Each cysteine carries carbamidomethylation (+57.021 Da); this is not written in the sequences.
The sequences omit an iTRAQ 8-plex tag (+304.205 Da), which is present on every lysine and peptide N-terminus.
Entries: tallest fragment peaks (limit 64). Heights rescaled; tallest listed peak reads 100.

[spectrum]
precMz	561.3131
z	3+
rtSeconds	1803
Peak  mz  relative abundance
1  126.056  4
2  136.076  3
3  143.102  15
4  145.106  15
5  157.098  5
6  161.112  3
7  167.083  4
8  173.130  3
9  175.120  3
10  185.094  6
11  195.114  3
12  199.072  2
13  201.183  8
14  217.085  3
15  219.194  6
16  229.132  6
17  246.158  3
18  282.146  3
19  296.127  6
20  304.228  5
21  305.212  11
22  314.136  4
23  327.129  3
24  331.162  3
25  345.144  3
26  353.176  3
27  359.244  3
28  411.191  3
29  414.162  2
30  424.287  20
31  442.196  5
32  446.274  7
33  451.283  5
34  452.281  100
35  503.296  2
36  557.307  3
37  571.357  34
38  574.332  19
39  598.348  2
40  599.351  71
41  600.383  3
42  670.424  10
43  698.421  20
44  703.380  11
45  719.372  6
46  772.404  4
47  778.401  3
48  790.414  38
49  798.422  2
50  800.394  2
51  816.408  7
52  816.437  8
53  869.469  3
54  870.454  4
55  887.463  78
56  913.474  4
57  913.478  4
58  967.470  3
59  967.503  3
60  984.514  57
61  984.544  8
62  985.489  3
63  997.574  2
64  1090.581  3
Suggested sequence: FFVPPSEQSLRA
Conf.: confident, 99%
Close rivals: n/a
Modified residues: only the fixed ones
Calculated mass: 1680.9142 Da
Precursor error: +1.9 ppm
Explained intensity: 79%
Cleavages seen: 10 of 11
Neutral mass: 1680.917 Da
Termini: one end was not made by the enzyme
Stretches of unproven order: R11-A12
Ion assignments: 157.10 = internal PS-CO, 167.08 = internal PS-H2O, 185.09 = internal PS, 195.11 = internal PP, 199.07 = internal SE-H2O, 217.09 = internal SE, 229.13 = y(2)-NH3, 246.16 = y(2), 282.15 = internal PPS, 296.13 = internal PSE-H2O, 305.21 = cleaved tag, 314.14 = internal PSE, 327.13 = internal SEQ-H2O, 345.14 = internal SEQ, 359.24 = y(3), 411.19 = internal PPSE, 424.29 = a(1), 442.20 = internal PSEQ, 446.27 = y(4), 452.28 = b(1), 557.31 = y(5)-NH3, 571.36 = a(2), 574.33 = y(5), 599.35 = b(2), 670.42 = a(3), 698.42 = b(3), 703.38 = y(6), 772.40 = y(7)-H2O, 790.41 = y(7), 887.46 = y(8), 984.51 = y(9), 1090.58 = b(7)-H2O

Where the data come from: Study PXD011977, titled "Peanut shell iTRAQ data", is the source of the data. organism=Arachis hypogaea. Experimental condition: run type: fraction series; material: shell; extract: high-pH reversed-phase peptide fraction; itraq channels: mixed treatment conditions. Protein cleavage by trypsin. Spectrometer: TripleTOF 5600.